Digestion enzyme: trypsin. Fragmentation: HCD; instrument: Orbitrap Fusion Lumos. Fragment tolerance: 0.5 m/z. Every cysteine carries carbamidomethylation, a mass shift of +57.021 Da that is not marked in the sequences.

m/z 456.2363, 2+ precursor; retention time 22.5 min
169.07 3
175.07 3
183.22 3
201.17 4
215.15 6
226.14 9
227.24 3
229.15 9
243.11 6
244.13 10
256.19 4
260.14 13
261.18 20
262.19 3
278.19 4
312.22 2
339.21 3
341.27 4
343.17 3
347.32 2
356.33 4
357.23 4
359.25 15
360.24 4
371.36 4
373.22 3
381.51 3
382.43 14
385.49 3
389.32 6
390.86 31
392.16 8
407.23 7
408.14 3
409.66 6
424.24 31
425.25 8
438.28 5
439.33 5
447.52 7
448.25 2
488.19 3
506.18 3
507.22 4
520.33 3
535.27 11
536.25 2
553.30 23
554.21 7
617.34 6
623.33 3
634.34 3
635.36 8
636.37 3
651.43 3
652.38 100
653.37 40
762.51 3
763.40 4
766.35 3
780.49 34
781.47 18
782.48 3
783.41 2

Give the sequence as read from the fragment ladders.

Converting the precursor at m/z 456.2363 (2+) to neutral mass gives 910.458 Da.

For the y series, read from the C-terminus and start from water plus a proton (19.018):
y2 261.18: +242.16 = maybe E + L/I, or K/Q + N; order not shown
y3 424.24: +163.06 = Y
y4 553.30: +129.06 = E
y5 652.38: +99.08 = V
y6 780.49: +128.11 = K/Q
Going from the last y ion to the whole peptide (MH+): 130.98 = M

b ladder as read from the N-terminus, with a proton (1.007) as the base:
b2 260.14: +259.13 = maybe C(+57.02) + V, or K/Q + M; order not shown
b3 359.25: +99.11 = V
b4 488.19: +128.94 = E
b5 651.43: +163.24 = Y
Gap between the last b ion and the whole peptide (MH+, less water): 242.02 = maybe E + L/I, or K/Q + N; order not shown

Partial sequence: M(K/Q)VEY<gap 242.16>.

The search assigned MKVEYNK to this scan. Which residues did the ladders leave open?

242.16 = NK (calculated 242.138)
The whole peptide comes to 910.458 Da, against 910.458 measured.

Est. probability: 99%
Assignments:
* 244.13 = y2-NH3
* 260.14 = b2
* 261.18 = y2
* 341.27 = b3-H2O
* 359.25 = b3
* 360.24 = b3 M+1
* 390.86 = y6++
* 407.23 = y3-NH3
* 424.24 = y3
* 425.25 = y3 M+1
* 488.19 = b4
* 535.27 = y4-H2O
* 553.30 = y4
* 554.21 = y4 M+1
* 635.36 = y5-NH3
* 636.37 = y5-NH3 M+1
* 651.43 = b5
* 652.38 = y5
* 653.37 = y5 M+1
* 762.51 = y6-H2O
* 763.40 = y6-NH3
* 780.49 = y6
* 781.47 = y6 M+1